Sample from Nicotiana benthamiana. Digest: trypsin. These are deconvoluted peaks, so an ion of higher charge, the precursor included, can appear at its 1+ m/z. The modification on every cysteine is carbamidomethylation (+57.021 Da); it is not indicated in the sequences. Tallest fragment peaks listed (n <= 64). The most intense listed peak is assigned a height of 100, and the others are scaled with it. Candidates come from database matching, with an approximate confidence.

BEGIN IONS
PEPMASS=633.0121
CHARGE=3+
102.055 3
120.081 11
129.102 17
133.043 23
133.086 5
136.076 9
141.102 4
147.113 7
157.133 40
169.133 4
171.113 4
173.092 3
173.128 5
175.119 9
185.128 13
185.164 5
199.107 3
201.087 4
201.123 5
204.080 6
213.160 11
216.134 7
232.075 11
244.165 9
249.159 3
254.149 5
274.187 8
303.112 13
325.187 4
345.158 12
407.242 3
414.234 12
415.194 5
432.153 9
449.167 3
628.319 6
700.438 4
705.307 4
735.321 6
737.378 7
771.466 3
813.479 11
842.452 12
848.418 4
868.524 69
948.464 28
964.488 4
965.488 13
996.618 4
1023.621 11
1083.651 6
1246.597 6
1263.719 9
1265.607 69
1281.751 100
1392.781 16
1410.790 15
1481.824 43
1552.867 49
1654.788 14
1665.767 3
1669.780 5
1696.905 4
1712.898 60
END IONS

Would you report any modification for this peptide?
None to report.

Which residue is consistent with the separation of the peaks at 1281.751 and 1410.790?
With a residue mass of 129.043, glutamate (E) matches the gap of 129.039.

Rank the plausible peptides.
ALCAAEPTSKPAALLEVR (99%)

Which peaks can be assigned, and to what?
1281.751  y12+
868.524  y8+
1712.898  y16+
1552.867  y15+
1481.824  y14+
157.133  a2+
133.043  imm(C(cam))
1392.781  y13-H2O+
1410.790  y13+
185.128  b2+
303.112  int CAA
414.234  int PTSK
345.158  b3+
232.075  int CA
432.153  int CAAE
175.119  y1+
274.187  y2+
216.134  int SK
204.080  int CA-CO
1083.651  y10+
996.618  y9+
171.113  int PT-CO
201.087  int AE
700.438  y6+
102.055  imm(E)
173.092  int AE-CO
771.466  y7+
199.107  int PT

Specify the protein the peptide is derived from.
Nuclear pore complex protein Nup136b (NbNup136b, W6JLY3), residues 585 to 602.

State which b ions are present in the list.
b2 and b3.